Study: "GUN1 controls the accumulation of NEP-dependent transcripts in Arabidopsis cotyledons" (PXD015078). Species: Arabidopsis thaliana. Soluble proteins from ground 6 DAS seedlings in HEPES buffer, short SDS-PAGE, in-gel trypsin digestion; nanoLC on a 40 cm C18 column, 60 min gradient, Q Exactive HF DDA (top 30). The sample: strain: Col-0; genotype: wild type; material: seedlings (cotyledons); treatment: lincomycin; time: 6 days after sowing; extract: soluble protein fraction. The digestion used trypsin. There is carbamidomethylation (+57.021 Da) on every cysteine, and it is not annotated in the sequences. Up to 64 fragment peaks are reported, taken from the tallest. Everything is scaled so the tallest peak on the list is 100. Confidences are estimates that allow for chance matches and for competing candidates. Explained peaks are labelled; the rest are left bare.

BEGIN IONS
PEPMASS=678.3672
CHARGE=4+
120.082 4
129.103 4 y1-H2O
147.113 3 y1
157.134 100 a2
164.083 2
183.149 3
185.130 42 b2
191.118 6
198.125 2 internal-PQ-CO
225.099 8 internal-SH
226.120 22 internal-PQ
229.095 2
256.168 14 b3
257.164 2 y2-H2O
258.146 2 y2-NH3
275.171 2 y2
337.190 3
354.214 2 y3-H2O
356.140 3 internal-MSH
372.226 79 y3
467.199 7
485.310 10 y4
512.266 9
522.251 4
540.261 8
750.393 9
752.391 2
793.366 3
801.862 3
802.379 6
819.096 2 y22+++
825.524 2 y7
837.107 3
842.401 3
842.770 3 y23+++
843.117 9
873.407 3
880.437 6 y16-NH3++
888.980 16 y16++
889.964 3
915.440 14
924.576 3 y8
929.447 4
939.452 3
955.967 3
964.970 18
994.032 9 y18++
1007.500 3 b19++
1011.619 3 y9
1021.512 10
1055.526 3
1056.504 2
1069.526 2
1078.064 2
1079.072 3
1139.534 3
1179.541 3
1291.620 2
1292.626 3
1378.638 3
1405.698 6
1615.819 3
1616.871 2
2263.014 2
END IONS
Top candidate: AIAIMSHPIPNTNDSHSVQVIIPQK (99%)
Mods: none
Chemical formula: C119H196N34O36S
Monoisotopic mass: 2709.4272 Da
Bond coverage: 12 of 24
Source protein: Guanosine nucleotide diphosphate dissociation inhibitor 2 (GDI2, O24653)
Location: 301-325
Protein's organism: Arabidopsis thaliana
Observed mass: 2709.440 Da